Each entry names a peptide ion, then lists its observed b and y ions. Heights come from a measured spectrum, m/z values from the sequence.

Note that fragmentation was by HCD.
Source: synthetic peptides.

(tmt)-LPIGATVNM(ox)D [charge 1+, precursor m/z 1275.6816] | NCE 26
343.254 240 b1
395.123 40 y3
440.307 20 b2
494.192 10 y4
553.391 250 b3
595.239 30 y5
610.413 100 b4
681.450 210 b5
723.298 50 y7
782.497 250 b6
881.566 400 b7
933.435 999 y9
995.609 230 b8
1142.644 150 b9

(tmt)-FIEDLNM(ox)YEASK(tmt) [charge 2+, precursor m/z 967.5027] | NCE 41
376.276 300 y1
377.239 839 b1
463.308 290 y2
490.323 300 b2
534.345 310 y3
619.365 260 b3
663.387 150 y4
734.392 999 b4
826.451 120 y5
847.476 190 b5
961.519 220 b6

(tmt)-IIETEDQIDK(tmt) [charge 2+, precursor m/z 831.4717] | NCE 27
343.254 579 b1
376.276 999 y1
456.338 290 b2
491.303 180 y2
585.381 250 b3
604.387 80 y3
686.429 80 b4
732.445 330 y4
815.471 100 b5
847.472 110 y5
930.498 270 b6
976.515 60 y6
1058.557 60 b7
1077.562 120 y7
1171.641 60 b8
1206.605 110 y8
1286.668 240 b9
1319.689 170 y9

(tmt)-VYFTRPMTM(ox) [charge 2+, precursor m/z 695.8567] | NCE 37
166.053 272 y1
267.101 257 y2
329.239 999 b1
448.763 575 b5++
492.302 787 b2
495.194 121 y4
497.290 121 b6++
562.810 121 b7++
613.334 121 b8++
639.370 984 b3
740.418 530 b4
1062.475 151 y8

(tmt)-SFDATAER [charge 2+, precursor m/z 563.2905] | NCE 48
175.119 909 y1
304.162 60 y2
317.202 220 b1
375.199 60 y3
464.271 160 b2
476.246 50 y4
547.283 519 y5
579.298 999 b3
650.335 310 b4
662.310 50 y6
751.382 170 b5
809.379 30 y7
822.419 30 b6

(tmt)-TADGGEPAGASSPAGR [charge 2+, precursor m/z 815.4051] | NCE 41
175.119 370 y1
232.140 80 y2
303.178 30 y3
331.218 430 b1
400.230 380 y4
402.255 220 b2
487.262 160 y5
517.282 999 b3
557.268 20 y13++
574.303 230 b4
631.325 270 b5
645.331 60 y7
702.353 140 y8
760.367 859 b6
773.390 80 y9
857.420 90 b7
870.443 989 y10
928.457 120 b8
985.479 140 b9
999.485 50 y11
1056.516 170 b10
1113.528 989 y13
1143.548 60 b11
1228.555 120 y14
1230.580 50 b12
1299.592 130 y15

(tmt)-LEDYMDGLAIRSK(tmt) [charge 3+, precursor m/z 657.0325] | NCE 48
310.208 20 y3++
343.254 340 b1
366.750 20 y4++
376.276 370 y1
402.269 50 y5++
458.811 20 y6++
463.308 519 y2
472.297 230 b2
487.321 340 y7++
587.324 999 b3
610.355 10 y9++
619.409 20 y3
691.887 50 y10++
749.400 10 y11++
750.387 370 b4
803.530 20 y5
881.428 60 b5
973.636 80 y7
996.455 170 b6
1053.476 160 b7
1088.662 30 y8
1166.560 30 b8
1497.793 10 y11

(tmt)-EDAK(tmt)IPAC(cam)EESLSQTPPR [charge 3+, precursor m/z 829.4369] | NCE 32
175.119 60 y1
272.172 20 y2
359.213 80 b1
369.224 270 y3
451.771 320 b4++
470.272 80 y4
474.240 400 b2
508.313 999 b5++
545.277 30 b3
556.839 60 b6++
592.358 230 b7++
598.331 40 y5
672.373 130 b8++
685.363 120 y6
736.346 80 y13++
736.895 180 b9++
792.888 20 y14++
798.447 60 y7
801.416 200 b10++
844.932 120 b11++
885.479 130 y8
901.474 110 b12++
902.535 70 b4
944.990 60 b13++
971.517 20 y15++
1007.035 210 y16++
1009.019 40 b14++
1014.521 80 y9
1015.619 90 b5
1059.543 110 b15++
1064.549 40 y17++
1143.564 60 y10
1156.596 40 b17++
1303.595 50 y11
1374.632 20 y12
1471.685 190 y13
1584.769 20 y14

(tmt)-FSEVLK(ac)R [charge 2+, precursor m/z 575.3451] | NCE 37
175.119 999 y1
345.224 70 y2
377.239 280 b1
458.309 50 y3
464.271 100 b2
488.289 30 b6++
557.377 310 y4
593.313 559 b3
686.420 90 y5
692.382 699 b4
773.452 360 y6
805.466 579 b5
975.571 220 b6

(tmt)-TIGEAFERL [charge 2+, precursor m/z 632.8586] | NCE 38
132.102 100 y1
288.203 739 y2
331.218 899 b1
417.246 60 y3
444.302 360 b2
501.323 210 b3
564.314 70 y4
567.311 579 b8++
630.366 999 b4
635.351 500 y5
701.403 999 b5
764.394 50 y6
821.415 390 y7
848.472 380 b6
934.499 280 y8
977.514 320 b7